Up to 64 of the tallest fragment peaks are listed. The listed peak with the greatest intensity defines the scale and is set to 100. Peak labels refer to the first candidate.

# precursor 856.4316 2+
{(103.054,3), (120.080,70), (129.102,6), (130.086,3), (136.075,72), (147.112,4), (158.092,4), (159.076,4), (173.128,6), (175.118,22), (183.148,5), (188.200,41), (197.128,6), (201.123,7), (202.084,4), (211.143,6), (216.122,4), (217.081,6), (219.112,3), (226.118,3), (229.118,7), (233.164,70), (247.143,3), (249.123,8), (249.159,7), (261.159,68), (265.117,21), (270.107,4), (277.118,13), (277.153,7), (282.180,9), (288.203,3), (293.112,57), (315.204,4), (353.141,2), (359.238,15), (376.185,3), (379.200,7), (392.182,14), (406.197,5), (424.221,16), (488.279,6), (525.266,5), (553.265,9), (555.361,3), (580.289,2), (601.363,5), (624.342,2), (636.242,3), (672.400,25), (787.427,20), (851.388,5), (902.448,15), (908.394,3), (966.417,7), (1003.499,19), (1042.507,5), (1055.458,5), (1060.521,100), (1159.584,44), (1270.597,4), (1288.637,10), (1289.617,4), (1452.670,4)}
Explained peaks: 120.080 [immonium F]; 136.075 [immonium Y]; 158.092 [y1-NH3]; 159.076 [internal GT]; 175.118 [y1]; 201.123 [internal EV-CO]; 217.081 [internal TD]; 229.118 [internal EV]; 233.164 [a2]; 249.159 [internal LY-CO]; 261.159 [b2]; 265.117 [internal YE-CO]; 277.153 [internal LY]; 288.203 [y2]; 293.112 [internal YE]; 359.238 [y3]; 392.182 [internal YEV]; 406.197 [internal LYE]; 424.221 [b3]; 488.279 [y4]; 525.266 [a4]; 553.265 [b4]; 601.363 [y5]; 672.400 [y6]; 787.427 [y7]; 902.448 [y8]; 1003.499 [y9]; 1042.507 [y10-H2O]; 1060.521 [y10]; 1159.584 [y11]; 1288.637 [y12]
Peptide: FLYEVGTDDALEALR
Confidence: very strong, 99%
Also possible: -
Monoisotopic mass: 1710.8465 Da
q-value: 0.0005

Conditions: The digesting enzyme was trypsin. Mass spectrometer used: Q Exactive. Fragments with a clear isotope pattern were recalculated as singly charged ions.